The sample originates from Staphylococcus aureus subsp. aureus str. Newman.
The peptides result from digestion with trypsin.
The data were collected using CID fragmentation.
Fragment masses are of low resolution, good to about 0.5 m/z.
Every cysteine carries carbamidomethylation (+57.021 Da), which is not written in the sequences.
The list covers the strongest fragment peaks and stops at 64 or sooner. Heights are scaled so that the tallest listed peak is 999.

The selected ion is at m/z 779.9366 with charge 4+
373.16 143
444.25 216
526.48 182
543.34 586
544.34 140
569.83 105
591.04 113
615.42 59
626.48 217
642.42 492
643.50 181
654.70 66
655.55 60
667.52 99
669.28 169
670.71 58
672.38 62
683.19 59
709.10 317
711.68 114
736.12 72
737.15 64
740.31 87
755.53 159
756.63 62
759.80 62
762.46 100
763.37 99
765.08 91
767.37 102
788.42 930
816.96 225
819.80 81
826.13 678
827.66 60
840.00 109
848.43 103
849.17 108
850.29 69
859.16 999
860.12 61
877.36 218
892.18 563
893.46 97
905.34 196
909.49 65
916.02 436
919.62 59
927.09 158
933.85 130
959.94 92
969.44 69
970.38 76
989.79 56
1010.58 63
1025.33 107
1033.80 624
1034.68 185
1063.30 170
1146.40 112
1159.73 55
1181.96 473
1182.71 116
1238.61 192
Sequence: SHAFLLPLMQLIDSEIKEPQAIVVAPTR
Posterior probability: 99%
Mods: none
Precursor mass error: +2.2 ppm
Bonds covered: 16 of 27
Protein match: DEAD-box ATP-dependent RNA helicase CshB (cshB, A0A0H3KGR0)
Precursor neutral mass: 3115.717 Da
Peak annotations: 859.16 [b23(3+)], 788.42 [b21(3+)], 826.13 [b22(3+)], 1033.80 [b18(2+)], 543.34 [y5], 892.18 [y24(3+) or b24(3+)], 642.42 [y6], 1181.96 [b21(2+)], 816.96 [y22(3+)], 877.36 [y16(2+)], 626.48 [b11(2+)], 444.25 [y4], 905.34 [b16(2+)], 1238.61 [b22(2+)], 526.48 [y10(2+)], 643.50 [y6 isotope], 669.28 [b6], 755.53 [y7], 373.16 [y3], 544.34 [y5 isotope], 933.85 [y17(2+)], 711.68 [y13(2+)], 591.04 [y11(2+)], 1146.40 [b20(2+)], 569.83 [b10(2+)], 848.43 [b15(2+)], 740.31 [b13(2+)], 1010.58 [b9], 756.63 [y7 isotope]